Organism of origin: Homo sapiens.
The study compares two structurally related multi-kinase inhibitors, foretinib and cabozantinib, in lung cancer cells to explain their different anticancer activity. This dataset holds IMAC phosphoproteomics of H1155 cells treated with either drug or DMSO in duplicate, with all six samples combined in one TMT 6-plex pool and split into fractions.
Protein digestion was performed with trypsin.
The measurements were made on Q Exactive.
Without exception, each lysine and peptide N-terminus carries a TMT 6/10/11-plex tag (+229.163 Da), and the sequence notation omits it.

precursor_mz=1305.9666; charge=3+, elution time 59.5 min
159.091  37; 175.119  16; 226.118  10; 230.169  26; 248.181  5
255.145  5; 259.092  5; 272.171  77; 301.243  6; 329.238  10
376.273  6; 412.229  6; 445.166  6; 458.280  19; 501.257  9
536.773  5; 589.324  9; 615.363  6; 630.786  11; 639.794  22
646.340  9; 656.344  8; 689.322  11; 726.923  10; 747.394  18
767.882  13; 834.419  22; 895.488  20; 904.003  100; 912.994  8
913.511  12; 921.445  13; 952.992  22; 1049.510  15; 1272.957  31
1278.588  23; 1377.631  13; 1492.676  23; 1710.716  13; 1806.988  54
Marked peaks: y_1 +R 175.12 | y_2 +P 272.17 | y_14++ 952.99 | b_1 +V 329.24 | b_2 +E 458.28 | b_3 +M 589.32 | b_4 +G 646.34 | b_5 +T 747.39 | b_6 +S 834.42 | b_7 +S 921.45 | b_8 +Q 1049.51 | b_10 +ND 1278.59 | b_12 +VD 1492.68 | y_2-NH3 255.15 | y_4-H3PO4 412.23 | y_11-H3PO4++ 726.92 | y_14-H3PO4 1806.99 | y_14-H3PO4++ 904.00 | a_1 301.24 | internal PQ 226.12 | internal SQND 445.17 | immonium W 159.09 | cleaved tag 230.17
ID: VEMGTSSQNDVDMSWIPQETLNQINKAS[+79.9663]PR with an M+2 precursor
Confidence: 0.99
Calculated mass: 3912.8793 Da | Intensity explained: 73% | From protein: Translocon-associated protein subunit alpha (SSR1, P43307) | Protein positions: 241-270 | Taxon: Homo sapiens | Observed mass: 3914.878 Da (M+2 peak) | Order taken from the database: N9-D10, V11-D12, M13-I16, P17-S28